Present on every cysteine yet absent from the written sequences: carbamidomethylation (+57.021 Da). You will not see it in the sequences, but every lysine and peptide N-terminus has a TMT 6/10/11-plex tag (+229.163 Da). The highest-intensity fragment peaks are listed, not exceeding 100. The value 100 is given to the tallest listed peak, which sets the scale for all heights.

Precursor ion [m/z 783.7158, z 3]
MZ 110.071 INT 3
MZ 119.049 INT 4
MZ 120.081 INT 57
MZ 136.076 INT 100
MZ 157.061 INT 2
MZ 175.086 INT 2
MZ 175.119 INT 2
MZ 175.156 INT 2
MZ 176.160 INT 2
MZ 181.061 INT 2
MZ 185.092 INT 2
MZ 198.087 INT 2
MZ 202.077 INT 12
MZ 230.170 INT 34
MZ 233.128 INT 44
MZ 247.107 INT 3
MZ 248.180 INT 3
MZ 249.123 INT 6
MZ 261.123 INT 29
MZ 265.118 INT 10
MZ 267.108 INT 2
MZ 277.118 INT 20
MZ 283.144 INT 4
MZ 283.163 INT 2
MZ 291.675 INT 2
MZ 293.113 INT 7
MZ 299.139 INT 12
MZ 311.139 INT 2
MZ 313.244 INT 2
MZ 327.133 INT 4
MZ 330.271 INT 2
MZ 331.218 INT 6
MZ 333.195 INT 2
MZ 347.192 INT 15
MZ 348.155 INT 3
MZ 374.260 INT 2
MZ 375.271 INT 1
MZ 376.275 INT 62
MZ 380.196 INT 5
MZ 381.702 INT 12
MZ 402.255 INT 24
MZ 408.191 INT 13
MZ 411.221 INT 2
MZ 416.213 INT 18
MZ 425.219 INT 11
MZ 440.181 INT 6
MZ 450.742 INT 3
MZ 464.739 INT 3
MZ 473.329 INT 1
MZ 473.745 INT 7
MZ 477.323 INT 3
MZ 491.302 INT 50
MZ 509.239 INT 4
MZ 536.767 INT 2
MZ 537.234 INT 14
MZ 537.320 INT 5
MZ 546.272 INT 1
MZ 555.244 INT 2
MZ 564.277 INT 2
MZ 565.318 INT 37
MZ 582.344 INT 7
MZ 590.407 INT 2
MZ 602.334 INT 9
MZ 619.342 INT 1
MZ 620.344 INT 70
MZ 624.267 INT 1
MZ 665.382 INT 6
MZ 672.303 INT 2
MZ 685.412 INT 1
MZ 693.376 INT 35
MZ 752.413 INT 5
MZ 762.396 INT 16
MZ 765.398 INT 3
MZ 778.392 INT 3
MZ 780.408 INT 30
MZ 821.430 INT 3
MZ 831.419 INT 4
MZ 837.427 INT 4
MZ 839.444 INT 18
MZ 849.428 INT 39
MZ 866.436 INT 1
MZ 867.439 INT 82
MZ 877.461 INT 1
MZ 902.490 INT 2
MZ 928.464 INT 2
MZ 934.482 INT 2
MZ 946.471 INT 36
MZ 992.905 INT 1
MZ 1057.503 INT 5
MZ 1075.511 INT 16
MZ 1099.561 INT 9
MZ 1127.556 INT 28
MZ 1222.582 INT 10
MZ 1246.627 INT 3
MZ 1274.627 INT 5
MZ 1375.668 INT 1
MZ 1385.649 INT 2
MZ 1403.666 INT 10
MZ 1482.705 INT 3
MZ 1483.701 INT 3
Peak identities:
120.081: immonium F
136.076: immonium Y
185.092: SP internal
230.170: whole tag
233.128: PY-CO internal
249.123: FE-CO internal
261.123: PY internal
265.118: EY-CO internal
277.118: FE internal
283.144: YF-CO internal
293.113: EY internal
299.139: YY-CO internal
311.139: YF internal
327.133: YY internal
331.218: b1+
348.155: SPY internal
374.260: a2+
376.275: y1+
402.255: b2+
408.191: PYF internal
440.181: YFE internal
491.302: y2+
537.234: PYFE internal
537.320: a3+
565.318: b3+
602.334: y3-H2O+
620.344: y3+
665.382: a4+
693.376: b4+
752.413: a5+
762.396: b5-H2O+
765.398: y4-H2O+
780.408: b5+
839.444: a6+
849.428: b6-H2O+
867.439: b6+
928.464: y5-H2O+
946.471: y5+
1057.503: y6-H2O+
1075.511: y6+
1099.561: a8+
1127.556: b8+
1222.582: y7+
1246.627: a9+
1274.627: b9+
1375.668: a10+
1385.649: y8+
1403.666: b10+
1482.705: y9+
1483.701: y9+ isotope
Putative IDs:
1. TAYQSSPYFEYYEDK, very strong, 99%
Molecular formula: C104[13C]8H155N19[15N]2O34
Explained intensity: 85%
Bonds covered: 13 of 14
Observed mass: 2348.126 Da

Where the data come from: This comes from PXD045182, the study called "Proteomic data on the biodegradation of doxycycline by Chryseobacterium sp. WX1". The specimen is from Chryseobacterium sp. P567. Sample conditions: strain: WX1; material: cells; time: 24 h; medium: doxycycline degradation medium. The proteins were cleaved with trypsin. MS instrument: Orbitrap Exploris 480 | fragmentation: HCD.